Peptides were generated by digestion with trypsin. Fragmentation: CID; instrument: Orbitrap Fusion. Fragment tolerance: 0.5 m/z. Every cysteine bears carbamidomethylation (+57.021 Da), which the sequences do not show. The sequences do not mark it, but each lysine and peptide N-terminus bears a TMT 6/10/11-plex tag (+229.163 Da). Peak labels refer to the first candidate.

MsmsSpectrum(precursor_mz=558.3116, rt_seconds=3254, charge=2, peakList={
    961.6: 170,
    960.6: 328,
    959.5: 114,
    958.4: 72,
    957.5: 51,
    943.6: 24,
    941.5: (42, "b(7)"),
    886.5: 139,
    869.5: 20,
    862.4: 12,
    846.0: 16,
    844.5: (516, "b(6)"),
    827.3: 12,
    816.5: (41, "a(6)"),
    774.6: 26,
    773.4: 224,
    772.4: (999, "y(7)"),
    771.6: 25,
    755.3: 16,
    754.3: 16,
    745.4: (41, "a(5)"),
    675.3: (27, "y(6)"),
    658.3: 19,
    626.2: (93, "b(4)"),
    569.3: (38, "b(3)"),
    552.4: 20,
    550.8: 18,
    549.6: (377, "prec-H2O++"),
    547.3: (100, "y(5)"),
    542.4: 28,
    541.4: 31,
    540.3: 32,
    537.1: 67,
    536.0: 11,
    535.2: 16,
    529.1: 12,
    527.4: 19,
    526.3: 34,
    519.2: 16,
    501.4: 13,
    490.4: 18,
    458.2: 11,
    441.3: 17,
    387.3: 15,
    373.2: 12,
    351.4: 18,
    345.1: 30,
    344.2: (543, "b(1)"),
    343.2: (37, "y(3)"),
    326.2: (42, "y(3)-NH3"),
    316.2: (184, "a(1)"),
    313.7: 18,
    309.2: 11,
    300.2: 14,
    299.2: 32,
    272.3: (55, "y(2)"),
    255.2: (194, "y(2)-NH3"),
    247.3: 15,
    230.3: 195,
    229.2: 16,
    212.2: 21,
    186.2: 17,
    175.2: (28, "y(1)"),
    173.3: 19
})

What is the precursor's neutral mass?
With 1.00728 as the proton mass, (m/z − 1.00728) × 2 = 1114.609 Da.

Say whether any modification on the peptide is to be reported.
No modifications to list.

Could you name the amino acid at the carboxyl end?
R = arginine.

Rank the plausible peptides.
NPQGFAPR
Estimated confidence: almost certain
Runners-up: none

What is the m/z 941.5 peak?
Ion b(7) is the peak at m/z 941.5: the first 7 residues (NPQGFAP), charge 1+.

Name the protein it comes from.
Pre-rRNA-processing protein TSR1 (PAPYR_7241, A0ABQ8UDH2), residues 641 to 648.

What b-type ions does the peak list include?
b1, b3, b4, b6 and b7.